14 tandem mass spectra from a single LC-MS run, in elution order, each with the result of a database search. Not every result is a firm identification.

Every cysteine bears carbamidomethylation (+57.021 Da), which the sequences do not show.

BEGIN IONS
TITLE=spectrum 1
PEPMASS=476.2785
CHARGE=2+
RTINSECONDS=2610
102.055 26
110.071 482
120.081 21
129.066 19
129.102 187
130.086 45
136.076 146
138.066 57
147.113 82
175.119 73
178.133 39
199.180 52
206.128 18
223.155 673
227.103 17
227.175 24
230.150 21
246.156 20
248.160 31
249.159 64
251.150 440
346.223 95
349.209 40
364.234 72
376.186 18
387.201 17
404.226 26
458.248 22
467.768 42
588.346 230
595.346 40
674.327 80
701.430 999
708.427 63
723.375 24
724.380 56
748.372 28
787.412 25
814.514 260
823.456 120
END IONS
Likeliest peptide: KDIFVTTK, highly likely, 90%
PTMs: none
Bond coverage: 6 of 7
Neutral mass: 950.542 Da
Order not fixed by the main ion series: F4-V5
Labelled peaks:
  120.081 Imm-F
  129.102 y1-H2O
  130.086 y1-NH3
  147.113 y1
  227.103 b2-NH3
  230.150 y2-H2O
  248.160 y2
  349.209 y3
  467.768 prec-NH3²⁺
  595.346 y5
  708.427 y6
  823.456 y7

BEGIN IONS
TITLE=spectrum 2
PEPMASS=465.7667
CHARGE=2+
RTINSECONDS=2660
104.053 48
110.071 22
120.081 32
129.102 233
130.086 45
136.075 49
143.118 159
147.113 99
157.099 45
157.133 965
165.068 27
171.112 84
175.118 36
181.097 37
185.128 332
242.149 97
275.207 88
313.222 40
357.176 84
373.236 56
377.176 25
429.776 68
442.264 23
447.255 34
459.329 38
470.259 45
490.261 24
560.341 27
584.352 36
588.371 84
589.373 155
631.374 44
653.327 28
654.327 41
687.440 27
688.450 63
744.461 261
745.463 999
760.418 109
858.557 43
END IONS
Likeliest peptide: AVEAIAASAK, highly likely, 90%
PTMs: none
Bond coverage: 5 of 9
Neutral mass: 929.519 Da
Order not fixed by the main ion series: A1-V2, A6-A9
Labelled peaks:
  129.102 y1-H2O
  130.086 y1-NH3
  143.118 a2
  147.113 y1
  171.112 b2
  447.255 y5
  560.341 y6
  631.374 y7
  760.418 y8

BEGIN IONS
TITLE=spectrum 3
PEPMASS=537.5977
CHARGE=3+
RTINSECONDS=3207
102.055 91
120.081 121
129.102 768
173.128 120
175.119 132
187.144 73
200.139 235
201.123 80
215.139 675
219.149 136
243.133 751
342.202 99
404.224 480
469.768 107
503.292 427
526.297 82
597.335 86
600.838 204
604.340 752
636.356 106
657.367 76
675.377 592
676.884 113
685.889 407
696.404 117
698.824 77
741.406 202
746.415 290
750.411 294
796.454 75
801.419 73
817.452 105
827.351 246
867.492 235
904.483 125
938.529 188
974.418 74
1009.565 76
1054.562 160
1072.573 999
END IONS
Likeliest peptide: LTMSENAESKEPFK, about even, 60%; alternatively something unlisted, about even, 40%
Neutral mass: 1609.771 Da
Labelled peaks:
  102.055 Imm-E
  120.081 Imm-F
  129.102 y1-H2O
  187.144 a2
  215.139 b2
  698.824 y12²⁺
Probably co-isolated: IEVAKPASAAATVTQR, 3+, precursor 538.30. Ions: y1 175.119, b2 243.133, b3 342.202, y3 404.224, y4 503.292, y5 604.340, y6 675.377, y7 746.415, b8 796.454, y8 817.452, b9 867.492, y9 904.483, b10 938.529, b11 1009.565, y11 1072.573

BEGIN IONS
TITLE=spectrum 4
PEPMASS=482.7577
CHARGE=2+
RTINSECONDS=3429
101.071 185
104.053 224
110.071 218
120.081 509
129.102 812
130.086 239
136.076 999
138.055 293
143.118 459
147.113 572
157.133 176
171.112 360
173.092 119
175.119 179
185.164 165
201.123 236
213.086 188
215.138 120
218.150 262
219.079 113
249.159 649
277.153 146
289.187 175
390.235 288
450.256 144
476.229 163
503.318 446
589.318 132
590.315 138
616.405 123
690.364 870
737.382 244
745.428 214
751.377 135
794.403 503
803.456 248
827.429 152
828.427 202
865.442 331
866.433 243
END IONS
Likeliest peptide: VAGFDASVAK, almost certain, 99%
PTMs: none
Bond coverage: 6 of 9
Neutral mass: 963.501 Da
Order not fixed by the main ion series: D5-V8
Labelled peaks:
  120.081 Imm-F
  129.102 y1-H2O
  130.086 y1-NH3
  143.118 a2
  147.113 y1
  171.112 b2
  201.123 y2-NH3
  218.150 y2
  590.315 y6
  737.382 y7
  794.403 y8
  865.442 y9
Probably co-isolated: LKQSSPDAILTAAK, 3+, precursor 481.61. Ions: y3 289.187, y4 390.235, y5 503.318, y6 616.405, b8 827.429

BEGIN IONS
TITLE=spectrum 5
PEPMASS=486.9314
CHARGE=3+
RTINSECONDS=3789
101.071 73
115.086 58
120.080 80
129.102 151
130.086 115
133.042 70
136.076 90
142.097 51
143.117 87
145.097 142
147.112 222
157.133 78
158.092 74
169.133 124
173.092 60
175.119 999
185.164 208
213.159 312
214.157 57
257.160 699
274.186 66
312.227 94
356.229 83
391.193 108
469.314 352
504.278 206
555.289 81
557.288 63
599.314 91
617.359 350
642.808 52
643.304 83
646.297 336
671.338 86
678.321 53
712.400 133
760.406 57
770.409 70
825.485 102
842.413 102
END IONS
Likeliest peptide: LRTDCPVLLSER, highly likely, 90%
PTMs: only the fixed ones
Bond coverage: 5 of 11
Neutral mass: 1457.772 Da
Order not fixed by the main ion series: L1-C5, P6-V7, S10-E11
Labelled peaks:
  133.042 Imm-C(cam)
  158.092 y1-NH3
  175.119 y1
  391.193 y3
  504.278 y4
  617.359 y5
  646.297 b5
  842.413 b7

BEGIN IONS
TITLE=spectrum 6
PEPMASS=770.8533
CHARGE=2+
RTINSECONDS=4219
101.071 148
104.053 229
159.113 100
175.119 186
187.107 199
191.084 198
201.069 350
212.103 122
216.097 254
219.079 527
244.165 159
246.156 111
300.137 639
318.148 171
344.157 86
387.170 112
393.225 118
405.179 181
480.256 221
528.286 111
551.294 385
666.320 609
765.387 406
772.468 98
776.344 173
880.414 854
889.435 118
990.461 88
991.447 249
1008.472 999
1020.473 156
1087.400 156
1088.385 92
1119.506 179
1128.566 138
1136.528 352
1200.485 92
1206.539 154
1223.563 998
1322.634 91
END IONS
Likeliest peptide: MSVSQQDVDASFAR, almost certain, 99%
PTMs: none
Bond coverage: 12 of 13
Neutral mass: 1539.692 Da
Order not fixed by the main ion series: M1-S2
Labelled peaks:
  101.071 Imm-Q
  104.053 Imm-M
  159.113 internal SV-CO
  175.119 y1
  187.107 internal SV
  191.084 a2
  201.069 b2-H2O
  216.097 internal SQ
  219.079 b2
  246.156 y2
  300.137 b3-H2O
  318.148 b3
  344.157 internal SQQ
  387.170 b4-H2O
  393.225 y3
  405.179 b4
  480.256 y4
  551.294 y5
  666.320 y6
  765.387 y7
  880.414 y8
  990.461 y9-H2O
  991.447 y9-NH3
  1008.472 y9
  1119.506 y10-NH3
  1136.528 y10
  1206.539 y11-NH3
  1223.563 y11
  1322.634 y12

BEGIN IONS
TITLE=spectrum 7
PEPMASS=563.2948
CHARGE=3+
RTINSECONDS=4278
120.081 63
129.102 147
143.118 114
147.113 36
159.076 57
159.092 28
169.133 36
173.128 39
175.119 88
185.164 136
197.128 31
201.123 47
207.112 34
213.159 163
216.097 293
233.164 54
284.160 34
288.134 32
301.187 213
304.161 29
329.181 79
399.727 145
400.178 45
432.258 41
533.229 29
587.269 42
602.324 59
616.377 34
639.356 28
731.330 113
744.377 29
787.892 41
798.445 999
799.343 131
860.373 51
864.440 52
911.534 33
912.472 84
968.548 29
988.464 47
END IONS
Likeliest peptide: ISTWLVKEPTADGDR, highly likely, 90%
PTMs: none
Bond coverage: 7 of 14
Neutral mass: 1686.863 Da
Order not fixed by the main ion series: T3-V6, P9-T10, A11-D14
Labelled peaks:
  159.092 Imm-W
  173.128 a2
  175.119 y1
  201.123 b2
  284.160 b3-H2O
  533.229 y5
  731.330 y7
  744.377 y13²⁺
  787.892 y14²⁺
  860.373 y8
  988.464 y9

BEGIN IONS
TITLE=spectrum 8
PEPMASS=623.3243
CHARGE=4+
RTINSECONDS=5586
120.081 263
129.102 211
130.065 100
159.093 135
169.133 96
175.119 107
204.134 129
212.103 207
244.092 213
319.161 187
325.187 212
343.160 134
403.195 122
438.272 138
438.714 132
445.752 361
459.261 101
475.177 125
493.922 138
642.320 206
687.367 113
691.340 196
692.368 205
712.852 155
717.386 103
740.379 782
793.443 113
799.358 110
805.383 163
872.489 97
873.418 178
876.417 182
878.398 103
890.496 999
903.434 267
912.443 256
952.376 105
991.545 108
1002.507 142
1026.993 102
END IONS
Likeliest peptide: IPNIPFDDVPVGKDEHDNIVTR, highly likely, 90%
PTMs: none
Bond coverage: 7 of 21
Neutral mass: 2489.268 Da
Order not fixed by the main ion series: I1-N3, P5-D8, P10-V11, G12-H16, D17-T21
Labelled peaks:
  120.081 Imm-F
  175.119 y1
  325.187 b3
  343.160 internal DNI
  438.272 b4
  493.922 y13³⁺
  642.320 y11²⁺
  717.386 y6
  740.379 y13²⁺
  912.443 b8
  1026.993 y18²⁺

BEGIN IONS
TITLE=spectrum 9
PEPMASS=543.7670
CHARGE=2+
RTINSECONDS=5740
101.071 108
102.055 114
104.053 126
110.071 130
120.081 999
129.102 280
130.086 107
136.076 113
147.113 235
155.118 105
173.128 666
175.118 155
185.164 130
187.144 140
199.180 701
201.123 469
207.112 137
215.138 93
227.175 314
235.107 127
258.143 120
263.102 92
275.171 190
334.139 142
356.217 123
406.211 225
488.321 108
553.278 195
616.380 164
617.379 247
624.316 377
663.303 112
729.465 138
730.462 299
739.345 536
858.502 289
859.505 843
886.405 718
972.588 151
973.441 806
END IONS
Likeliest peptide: LSFDAFMQK, almost certain, 99%
PTMs: none
Bond coverage: 8 of 8
Neutral mass: 1085.519 Da
Order not fixed by the main ion series: none
Labelled peaks:
  101.071 Imm-Q
  104.053 Imm-M
  120.081 Imm-F
  129.102 y1-H2O
  130.086 y1-NH3
  147.113 y1
  173.128 a2
  201.123 b2
  207.112 internal SF-CO
  235.107 internal SF
  258.143 y2-NH3
  263.102 internal FD
  275.171 y2
  334.139 internal FDA
  406.211 y3
  553.278 y4
  624.316 y5
  739.345 y6
  886.405 y7
  973.441 y8
Probably co-isolated: LLEIQTLVR, 2+, precursor 542.84. Ions: y1 175.118, b2 227.175, b3 356.217, y4 488.321, y5 616.380, y6 729.465, y7 858.502

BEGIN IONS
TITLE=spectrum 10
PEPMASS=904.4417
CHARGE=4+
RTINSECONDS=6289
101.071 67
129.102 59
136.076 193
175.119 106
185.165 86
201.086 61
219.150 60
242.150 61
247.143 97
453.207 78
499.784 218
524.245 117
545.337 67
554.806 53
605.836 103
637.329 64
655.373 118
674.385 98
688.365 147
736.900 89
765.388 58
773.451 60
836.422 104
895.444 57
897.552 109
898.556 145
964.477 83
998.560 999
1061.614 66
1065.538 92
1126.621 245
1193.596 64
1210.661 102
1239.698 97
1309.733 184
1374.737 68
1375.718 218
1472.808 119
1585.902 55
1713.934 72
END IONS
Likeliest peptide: IDPEEQKAELDVAAANLQSAEAQQTQAQLAYDR, highly likely, 90%
PTMs: none
Bond coverage: 9 of 32
Neutral mass: 3613.738 Da
Order not fixed by the main ion series: I1-Q23, Y31-D32
Labelled peaks:
  101.071 Imm-Q
  136.076 Imm-Y
  175.119 y1
  242.150 internal VAA
  453.207 y3
  524.245 y4
  637.329 y5
  765.388 y6
  836.422 y7
  895.444 b17-H2O²⁺
  964.477 y8
  1065.538 y9
  1193.596 y10
Probably co-isolated: VIGTGTVKPVEEVYIQPQVEGLSIR, 3+, precursor 904.50. Ions: y5 545.337, y6 674.385, y7 773.451, y9 998.560, y10 1126.621, b12 1210.661, y11 1239.698, b13 1309.733, b16 1713.934

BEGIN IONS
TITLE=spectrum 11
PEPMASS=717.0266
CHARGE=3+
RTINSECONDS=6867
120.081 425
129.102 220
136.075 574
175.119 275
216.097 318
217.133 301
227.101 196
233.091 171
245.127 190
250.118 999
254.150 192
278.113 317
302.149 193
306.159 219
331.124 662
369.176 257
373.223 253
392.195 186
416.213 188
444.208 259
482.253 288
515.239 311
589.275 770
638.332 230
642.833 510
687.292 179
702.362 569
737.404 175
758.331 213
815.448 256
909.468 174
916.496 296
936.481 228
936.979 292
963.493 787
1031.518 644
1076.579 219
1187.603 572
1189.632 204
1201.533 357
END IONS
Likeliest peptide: NYSLDEHTILPEVFVMNK, highly likely, 90%
PTMs: none
Bond coverage: 6 of 17
Neutral mass: 2148.058 Da
Order not fixed by the main ion series: N1-Y2, S3-I9, P11-E12, F14-V15, M16-K18
Labelled peaks:
  120.081 Imm-F
  129.102 y1-H2O
  136.075 Imm-Y
  250.118 a2
  278.113 b2
  392.195 y3
  482.253 y8²⁺
  638.332 y5
  737.404 y6
  936.481 y16²⁺
  936.979 y16²⁺ isotope
  963.493 y8
  1076.579 y9
Probably co-isolated: FPGVDTLLGPEMR, 2+, precursor 716.37. Ions: y1 175.119, b2 245.127, b3 302.149, y2 306.159, y5 589.275, y6 702.362, y7 815.448, y8 916.496, y9 1031.518, y11 1187.603

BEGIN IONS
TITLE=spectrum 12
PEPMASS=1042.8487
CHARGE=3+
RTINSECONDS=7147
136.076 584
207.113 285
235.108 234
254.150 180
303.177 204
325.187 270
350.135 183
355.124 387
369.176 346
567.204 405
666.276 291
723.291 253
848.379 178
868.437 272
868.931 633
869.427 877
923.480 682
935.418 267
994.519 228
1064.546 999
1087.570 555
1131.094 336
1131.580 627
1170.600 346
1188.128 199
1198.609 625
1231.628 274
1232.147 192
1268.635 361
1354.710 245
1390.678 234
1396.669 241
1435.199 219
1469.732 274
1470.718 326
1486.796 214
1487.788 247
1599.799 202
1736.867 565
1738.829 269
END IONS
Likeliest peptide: YADGGTTSLSPLNLPGWQGFPVGHELEQR, highly likely, 90%
PTMs: none
Bond coverage: 11 of 28
Neutral mass: 3125.524 Da
Order not fixed by the main ion series: Y1-A2, G4-T7, S8-L9, P11-L14, P15-W17, G19-F20, P21-V22, G23-E27, Q28-R29
Labelled peaks:
  136.076 Imm-Y
  207.113 a2
  235.108 b2
  254.150 internal PVG
  303.177 y2
  325.187 internal PLN
  350.135 b3
  666.276 b7
  848.379 b9-H2O
  868.437 y7
  868.931 y15²⁺
  869.427 y15²⁺ isotope
  935.418 b10-H2O
  1064.546 y9
  1087.570 y19²⁺
  1131.094 y20²⁺
  1268.635 y11
  1390.678 b14
  1396.669 y12
  1469.732 b15-H2O
  1470.718 b15-NH3
  1736.867 y15

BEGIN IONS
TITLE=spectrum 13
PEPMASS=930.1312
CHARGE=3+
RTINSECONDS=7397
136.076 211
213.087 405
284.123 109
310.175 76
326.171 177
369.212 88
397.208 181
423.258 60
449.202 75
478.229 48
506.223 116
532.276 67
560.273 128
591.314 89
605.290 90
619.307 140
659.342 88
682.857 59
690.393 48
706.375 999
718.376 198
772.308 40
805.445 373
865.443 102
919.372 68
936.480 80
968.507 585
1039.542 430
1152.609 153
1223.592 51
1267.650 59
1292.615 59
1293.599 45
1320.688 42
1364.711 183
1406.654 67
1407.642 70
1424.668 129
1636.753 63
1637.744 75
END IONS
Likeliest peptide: IGYDGIVFATDASNPDLAYVPADIYK, almost certain, 99%
PTMs: none
Bond coverage: 16 of 25
Neutral mass: 2787.372 Da
Order not fixed by the main ion series: I1-D4, T10-A12, S13-N14, P21-D23, Y25-K26
Labelled peaks:
  136.076 Imm-Y
  213.087 internal PD
  284.123 internal PAD
  310.175 y2
  326.171 internal PDL
  397.208 internal PDLA
  423.258 y3
  449.202 b4
  478.229 a5
  506.223 b5
  560.273 internal PDLAY
  591.314 y5-H2O
  619.307 b6
  659.342 internal PDLAYV
  682.857 y12²⁺
  706.375 y6
  718.376 b7
  805.445 y7
  865.443 b8
  936.480 b9
  968.507 y8
  1039.542 y9
  1223.592 b12
  1267.650 y11
  1292.615 b13-H2O
  1364.711 y12
  1406.654 b14-H2O
  1407.642 b14-NH3
  1424.668 b14
  1636.753 b16
  1637.744 b16 isotope

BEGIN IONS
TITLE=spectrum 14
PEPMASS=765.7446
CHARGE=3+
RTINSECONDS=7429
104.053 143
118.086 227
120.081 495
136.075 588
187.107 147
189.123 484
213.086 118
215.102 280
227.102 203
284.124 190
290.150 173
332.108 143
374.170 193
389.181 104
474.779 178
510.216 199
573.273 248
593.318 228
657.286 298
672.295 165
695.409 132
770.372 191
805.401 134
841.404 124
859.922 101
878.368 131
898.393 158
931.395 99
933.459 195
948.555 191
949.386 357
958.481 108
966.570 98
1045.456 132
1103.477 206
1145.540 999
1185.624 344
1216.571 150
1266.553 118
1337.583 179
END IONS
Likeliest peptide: SPAAALIAALSLAPDQSEETLAR, highly likely, 90%
PTMs: none
Bond coverage: 6 of 22
Neutral mass: 2294.212 Da
Order not fixed by the main ion series: S1-A8, A9-S11, P14-D15, S17-R23
Labelled peaks:
  284.124 internal APD
  573.273 y10²⁺
  695.409 b8
  805.401 y7
  933.459 y8
  948.555 b11-H2O
  966.570 b11
  1145.540 y10
  1216.571 y11

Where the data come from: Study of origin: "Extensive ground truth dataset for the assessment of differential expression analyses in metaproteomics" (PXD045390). The proteins were cleaved with trypsin. These are HCD spectra acquired on Orbitrap Exploris 480.